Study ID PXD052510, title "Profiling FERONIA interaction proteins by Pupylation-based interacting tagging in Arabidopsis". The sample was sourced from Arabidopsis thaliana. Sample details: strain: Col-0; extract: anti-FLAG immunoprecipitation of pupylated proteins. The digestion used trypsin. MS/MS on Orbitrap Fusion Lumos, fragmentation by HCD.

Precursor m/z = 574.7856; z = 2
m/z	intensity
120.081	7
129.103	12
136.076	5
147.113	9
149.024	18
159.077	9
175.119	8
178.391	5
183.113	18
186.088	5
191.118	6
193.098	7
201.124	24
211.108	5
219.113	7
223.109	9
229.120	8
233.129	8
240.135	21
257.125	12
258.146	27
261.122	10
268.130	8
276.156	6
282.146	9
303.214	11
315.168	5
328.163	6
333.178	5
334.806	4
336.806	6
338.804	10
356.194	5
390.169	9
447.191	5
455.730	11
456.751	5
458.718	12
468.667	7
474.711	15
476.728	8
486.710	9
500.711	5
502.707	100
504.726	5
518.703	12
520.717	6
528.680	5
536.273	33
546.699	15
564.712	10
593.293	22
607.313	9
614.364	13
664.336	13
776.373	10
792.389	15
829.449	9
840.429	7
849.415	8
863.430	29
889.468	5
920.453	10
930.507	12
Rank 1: EVAGQAPYE[+57.0215]K (moderate, 65%)
Peak identities: y(1)-H2O = 129.103, imm. Y = 136.076, y(1) = 147.113, a(2) = 201.124, b(2)-H2O = 211.108, b(2) = 229.120, b(3)-H2O = 282.146, y(2)-H2O = 315.168, y(2) = 333.178, y(4) = 593.293, y(5) = 664.336, y(6) = 792.389, y(7) = 849.415, y(8) = 920.453